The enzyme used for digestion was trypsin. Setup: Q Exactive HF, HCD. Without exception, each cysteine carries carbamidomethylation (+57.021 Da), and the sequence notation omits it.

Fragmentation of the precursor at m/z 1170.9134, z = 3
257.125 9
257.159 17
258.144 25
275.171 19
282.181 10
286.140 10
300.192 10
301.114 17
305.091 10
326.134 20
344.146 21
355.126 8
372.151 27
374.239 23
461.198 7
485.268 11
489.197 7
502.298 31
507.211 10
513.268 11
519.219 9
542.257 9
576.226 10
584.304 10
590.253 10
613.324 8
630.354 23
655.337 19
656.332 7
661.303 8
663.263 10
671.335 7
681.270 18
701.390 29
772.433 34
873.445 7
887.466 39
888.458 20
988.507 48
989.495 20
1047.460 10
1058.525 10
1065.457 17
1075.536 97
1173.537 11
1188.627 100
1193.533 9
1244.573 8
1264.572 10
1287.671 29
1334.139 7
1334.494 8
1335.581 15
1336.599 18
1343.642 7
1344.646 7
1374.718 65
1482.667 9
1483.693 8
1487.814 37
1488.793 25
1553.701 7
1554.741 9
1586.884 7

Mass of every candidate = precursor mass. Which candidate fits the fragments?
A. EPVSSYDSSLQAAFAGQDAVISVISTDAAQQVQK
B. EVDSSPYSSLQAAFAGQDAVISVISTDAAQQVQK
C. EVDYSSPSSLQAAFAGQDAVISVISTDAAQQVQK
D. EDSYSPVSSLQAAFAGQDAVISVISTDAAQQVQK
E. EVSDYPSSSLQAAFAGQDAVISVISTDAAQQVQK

(C)

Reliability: secure, 99%
Fragment ions: 257.13 [internal-QQ]; 257.16 [y2-H2O]; 258.14 [y2-NH3]; 275.17 [y2]; 282.18 [internal-VIS-H2O]; 286.14 [internal-DAV]; 300.19 [internal-VIS]; 301.11 [internal-GQD]; 326.13 [b3-H2O]; 344.15 [b3]; 372.15 [internal-AGQD]; 374.24 [y3]; 485.27 [y4-NH3]; 489.20 [b4-H2O]; 502.30 [y4]; 507.21 [b4]; 513.27 [internal-PSSLQ]; 576.23 [b5-H2O]; 584.30 [internal-PSSLQA]; 613.32 [y5-NH3]; 630.35 [y5]; 663.26 [b6-H2O]; 681.27 [b6]; 701.39 [y6]; 772.43 [y7]; 887.47 [y8]; 988.51 [y9]; 1047.46 [b10-H2O]; 1058.53 [y10-NH3]; 1065.46 [b10]; 1075.54 [y10]; 1188.63 [y11]; 1193.53 [b11]; 1264.57 [b12]; 1287.67 [y12]; 1335.58 [b13]; 1374.72 [y13]; 1482.67 [b14]; 1487.81 [y14]; 1553.70 [b15]; 1586.88 [y15]